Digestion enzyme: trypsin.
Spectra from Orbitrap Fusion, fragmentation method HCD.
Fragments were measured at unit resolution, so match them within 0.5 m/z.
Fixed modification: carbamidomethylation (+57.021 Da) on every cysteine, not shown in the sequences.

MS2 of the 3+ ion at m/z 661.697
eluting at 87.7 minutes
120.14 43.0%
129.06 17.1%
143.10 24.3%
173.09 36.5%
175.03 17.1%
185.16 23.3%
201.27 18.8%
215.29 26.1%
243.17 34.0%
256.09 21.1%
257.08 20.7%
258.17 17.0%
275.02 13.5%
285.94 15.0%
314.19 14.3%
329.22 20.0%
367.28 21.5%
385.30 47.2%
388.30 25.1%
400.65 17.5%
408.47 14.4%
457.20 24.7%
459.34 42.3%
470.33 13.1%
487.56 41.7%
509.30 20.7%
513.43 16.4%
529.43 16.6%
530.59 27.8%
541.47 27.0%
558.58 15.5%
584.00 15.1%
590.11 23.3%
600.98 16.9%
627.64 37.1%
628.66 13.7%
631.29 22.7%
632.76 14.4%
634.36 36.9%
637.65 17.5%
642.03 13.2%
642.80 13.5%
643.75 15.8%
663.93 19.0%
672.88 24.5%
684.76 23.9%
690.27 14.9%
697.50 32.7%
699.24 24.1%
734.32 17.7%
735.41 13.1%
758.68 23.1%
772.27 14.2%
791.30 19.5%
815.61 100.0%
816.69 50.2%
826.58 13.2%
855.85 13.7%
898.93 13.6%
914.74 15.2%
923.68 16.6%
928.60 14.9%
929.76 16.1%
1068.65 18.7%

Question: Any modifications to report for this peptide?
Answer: None.

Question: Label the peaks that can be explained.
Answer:
* 143.10 = b2
* 256.09 = b3
* 367.28 = b4-H2O
* 385.30 = b4
* 388.30 = y3
* 408.47 = y8²⁺
* 459.34 = y4
* 513.43 = y5-NH3
* 530.59 = y5
* 643.75 = y13²⁺ or y6
* 758.68 = y7
* 815.61 = y8
* 816.69 = y8 isotope
* 826.58 = b8
* 928.60 = y9

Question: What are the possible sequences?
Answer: AALELAEQAGTLGDLAALQK
Assignment confidence: 99%

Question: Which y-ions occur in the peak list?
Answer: y3, y4, y5, y7, y8 and y9.